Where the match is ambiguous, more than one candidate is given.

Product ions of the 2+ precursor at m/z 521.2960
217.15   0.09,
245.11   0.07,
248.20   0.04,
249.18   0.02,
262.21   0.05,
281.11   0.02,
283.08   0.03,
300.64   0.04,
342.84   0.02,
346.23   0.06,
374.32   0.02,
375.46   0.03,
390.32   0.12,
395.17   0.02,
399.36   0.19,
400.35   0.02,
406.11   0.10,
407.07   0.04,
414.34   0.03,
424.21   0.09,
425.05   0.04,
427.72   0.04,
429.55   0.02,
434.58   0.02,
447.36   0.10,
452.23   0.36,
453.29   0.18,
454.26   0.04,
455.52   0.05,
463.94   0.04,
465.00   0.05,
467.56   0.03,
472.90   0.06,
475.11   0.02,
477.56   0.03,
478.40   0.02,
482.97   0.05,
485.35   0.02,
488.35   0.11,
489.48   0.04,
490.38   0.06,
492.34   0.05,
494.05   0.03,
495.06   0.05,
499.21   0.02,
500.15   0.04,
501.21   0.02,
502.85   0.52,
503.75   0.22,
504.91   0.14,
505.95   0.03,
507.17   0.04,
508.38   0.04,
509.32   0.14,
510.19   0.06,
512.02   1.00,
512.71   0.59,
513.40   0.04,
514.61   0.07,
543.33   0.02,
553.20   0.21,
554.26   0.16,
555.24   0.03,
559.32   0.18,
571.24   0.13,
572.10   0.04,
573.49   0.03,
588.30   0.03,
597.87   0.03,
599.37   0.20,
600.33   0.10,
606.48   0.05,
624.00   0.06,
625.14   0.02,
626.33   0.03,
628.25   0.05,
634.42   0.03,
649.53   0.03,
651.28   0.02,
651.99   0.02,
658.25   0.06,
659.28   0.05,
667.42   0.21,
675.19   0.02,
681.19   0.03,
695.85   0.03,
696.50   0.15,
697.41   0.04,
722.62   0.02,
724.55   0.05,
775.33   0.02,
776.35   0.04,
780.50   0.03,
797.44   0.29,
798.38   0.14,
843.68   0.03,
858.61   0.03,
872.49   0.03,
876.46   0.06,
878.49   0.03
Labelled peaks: 217.15: a(2), 262.21: y(2), 346.23: b(3), 399.36: y(7)^2+, 488.35: y(4), 489.48: y(4) isotope, 512.02: p-H2O^2+, 559.32: y(5), 667.42: b(6), 696.50: y(6), 697.41: y(6) isotope, 797.44: y(7), 798.38: y(7) isotope
Candidate peptides:
#1 PFTHALISR [0.99]
Modifications: none
Molecular formula: C48H76N14O12
Theoretical neutral mass: 1040.5767 Da
Backbone bonds with an ion: 6 of 8
Protein match: Stress-response A/B barrel domain-containing protein (KP509_17G078000, A0A8T2SXL4)
Location: 64-72
Species: Ceratopteris richardii
Precursor neutral mass: 1040.577 Da
Cleavage: one end was not made by the enzyme

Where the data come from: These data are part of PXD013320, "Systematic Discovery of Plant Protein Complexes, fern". Organism: Ceratopteris richardii. Sample conditions: run type: fraction series; material: frond extract; extract: native extract, size exclusion chromatography. Enzyme: trypsin. The mass spectrometer used for acquisition was Orbitrap Fusion. Fragment tolerance: 0.5 m/z.